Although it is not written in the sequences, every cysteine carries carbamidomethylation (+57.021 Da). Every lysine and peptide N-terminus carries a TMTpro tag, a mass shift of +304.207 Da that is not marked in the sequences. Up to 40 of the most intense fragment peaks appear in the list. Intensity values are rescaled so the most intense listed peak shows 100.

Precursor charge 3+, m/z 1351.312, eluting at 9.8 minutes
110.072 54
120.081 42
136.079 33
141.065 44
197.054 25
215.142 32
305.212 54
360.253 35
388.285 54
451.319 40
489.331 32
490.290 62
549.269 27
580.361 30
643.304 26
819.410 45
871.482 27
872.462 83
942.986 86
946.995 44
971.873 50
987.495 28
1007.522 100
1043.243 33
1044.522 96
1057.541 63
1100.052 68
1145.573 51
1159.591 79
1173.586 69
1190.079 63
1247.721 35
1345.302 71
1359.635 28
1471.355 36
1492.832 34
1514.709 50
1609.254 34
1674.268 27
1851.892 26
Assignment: QGVDDIEKFEDEGAGFEESSETGDYEEK
Confidence: 90%
Alternatives: none
Formula: C156[13C]21H266N34[15N]6O67; Explained intensity: 48%; Bonds covered: 12 of 27; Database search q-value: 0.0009; Neutral mass: 4050.914 Da; Residues the ladder does not order: Q1-G2, V3-D5, I6-D11, G13-G15, E17-E21, Y25-E26
Assignments:
- Imm-F, 120.08
- intact tag, 305.21
- y1, 451.32
- b2, 490.29
- y2, 580.36
- b5, 819.41
- y4, 872.46
- b11++, 942.99
- y5, 987.50
- b12++, 1007.52
- y6, 1044.52
- b15++, 1100.05
- y7, 1145.57
- b16++, 1173.59
- prec-H2O+++, 1345.30

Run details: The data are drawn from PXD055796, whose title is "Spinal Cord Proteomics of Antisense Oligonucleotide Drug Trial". The sample originates from Homo sapiens. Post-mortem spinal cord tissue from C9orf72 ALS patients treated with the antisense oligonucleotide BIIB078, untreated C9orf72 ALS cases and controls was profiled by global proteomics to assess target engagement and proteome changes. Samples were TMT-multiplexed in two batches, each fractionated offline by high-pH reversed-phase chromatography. Sample conditions: run type: fraction series; material: spinal cord tissue; extract: high-pH reversed-phase peptide fraction; fraction: 25. Proteins were proteolysed with trypsin. The instrument was Orbitrap Astral, and the fragmentation method was HCD.